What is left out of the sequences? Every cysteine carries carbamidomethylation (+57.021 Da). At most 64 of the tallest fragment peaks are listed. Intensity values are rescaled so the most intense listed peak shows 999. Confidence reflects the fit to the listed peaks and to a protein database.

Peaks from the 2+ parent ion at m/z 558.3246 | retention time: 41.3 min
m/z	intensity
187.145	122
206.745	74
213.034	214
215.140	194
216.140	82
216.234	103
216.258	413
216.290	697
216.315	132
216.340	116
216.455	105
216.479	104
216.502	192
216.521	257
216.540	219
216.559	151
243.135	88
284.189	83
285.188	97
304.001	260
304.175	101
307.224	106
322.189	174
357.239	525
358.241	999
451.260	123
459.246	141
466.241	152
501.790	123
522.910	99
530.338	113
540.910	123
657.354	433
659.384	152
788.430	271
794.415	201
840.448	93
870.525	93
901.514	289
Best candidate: LTLEELNRK - almost certain
Formula: C48H86N14O16 | Calculated mass: 1114.6346 Da | Mass error: +0.0 ppm | Intensity explained: 16% | Backbone bonds with an ion: 4 of 8 | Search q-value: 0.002 | Protein's organism: Danio rerio
What each peak is: 187.145 (a2), 215.140 (b2), 451.260 (y7++), 530.338 (y4), 659.384 (y5), 788.430 (y6), 901.514 (y7)

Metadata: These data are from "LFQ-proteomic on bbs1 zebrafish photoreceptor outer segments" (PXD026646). Sampled organism(s): Danio rerio. Sample details: material: photoreceptor outer segments (retina); genotype: wild type sibling; time: adult, 5 months; extract: sucrose gradient enriched outer segments. The protease here was trypsin. Precursors were fragmented using HCD; instrument: Q Exactive HF.